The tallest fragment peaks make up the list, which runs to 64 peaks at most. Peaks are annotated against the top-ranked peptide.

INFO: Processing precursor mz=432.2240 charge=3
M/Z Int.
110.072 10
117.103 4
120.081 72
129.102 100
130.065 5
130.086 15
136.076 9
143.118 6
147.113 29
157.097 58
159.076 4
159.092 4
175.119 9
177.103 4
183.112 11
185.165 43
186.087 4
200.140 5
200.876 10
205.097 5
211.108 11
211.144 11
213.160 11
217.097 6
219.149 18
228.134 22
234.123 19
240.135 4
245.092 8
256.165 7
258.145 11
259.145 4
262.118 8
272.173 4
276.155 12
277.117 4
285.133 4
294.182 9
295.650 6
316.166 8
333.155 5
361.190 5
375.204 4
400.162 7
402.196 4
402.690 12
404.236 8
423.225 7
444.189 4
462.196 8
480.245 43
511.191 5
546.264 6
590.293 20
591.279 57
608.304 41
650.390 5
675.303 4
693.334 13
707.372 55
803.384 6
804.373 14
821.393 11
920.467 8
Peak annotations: y1 = 147.113 | y2 = 294.182 | y4 = 546.264 | y5 = 693.334 | y6 = 821.393 | y7 = 920.467 | b2 = 228.134 | b3 = 375.204 | y1-H2O = 129.102 | y1-NH3 = 130.086 | y6-H2O = 803.384 | y6-NH3 = 804.373 | y6-H2O^2 = 402.196 | y6-NH3^2 = 402.690 | b2-NH3 = 211.108 | a2 = 200.140 | int. NFV = 361.190 | int. FDH = 400.162 | H immonium = 110.072 | F immonium = 120.081
Ranking:
1. LNFVQFDHFK - secure
Modified residues: none
Formula: C63H87N15O15
Mass error: -0.3 ppm
Stretches of unproven order: L1-N2, D7-H8

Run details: The sample material stems from Tenebrio molitor. Sample conditions: material: ovary; time: 1 days post-eclosion. For digestion, trypsin was used. Setup: Q Exactive HF, HCD.